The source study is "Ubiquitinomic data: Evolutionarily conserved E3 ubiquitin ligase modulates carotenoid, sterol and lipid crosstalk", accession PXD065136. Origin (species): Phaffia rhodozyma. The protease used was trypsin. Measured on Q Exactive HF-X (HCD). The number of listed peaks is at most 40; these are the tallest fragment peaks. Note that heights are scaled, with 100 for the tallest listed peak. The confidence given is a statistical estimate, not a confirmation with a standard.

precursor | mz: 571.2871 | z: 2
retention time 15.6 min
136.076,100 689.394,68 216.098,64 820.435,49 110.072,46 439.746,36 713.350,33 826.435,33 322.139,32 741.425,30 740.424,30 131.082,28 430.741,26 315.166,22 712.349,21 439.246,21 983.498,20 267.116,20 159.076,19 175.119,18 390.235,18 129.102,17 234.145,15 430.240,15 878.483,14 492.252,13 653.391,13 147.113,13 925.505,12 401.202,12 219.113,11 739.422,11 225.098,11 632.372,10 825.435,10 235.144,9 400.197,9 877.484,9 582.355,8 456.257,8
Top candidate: SAYMGK[+114.0429]GVSK [confident, 99%]
Molecular formula: C48H80N14O16S
Explained intensity: 43%
Backbone bonds with an ion: 7 of 9
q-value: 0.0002
From protein: phosphopyruvate hydratase (A0A0F7SMS0)
Location: 55-64
Precursor neutral mass: 1140.560 Da
Order not fixed by the main ion series: S1-A2, G7-V8
Ion assignments: imm Y (136.08); y6 (689.39); y7 (820.44); b3 (322.14); a2 (131.08); y8 (983.50); b2 (159.08); y4 (390.24); y1-H2O (129.10); y2 (234.15); y8(2+) (492.25); y1 (147.11); y5 (632.37); internal GK[+114.0429]GV (456.26)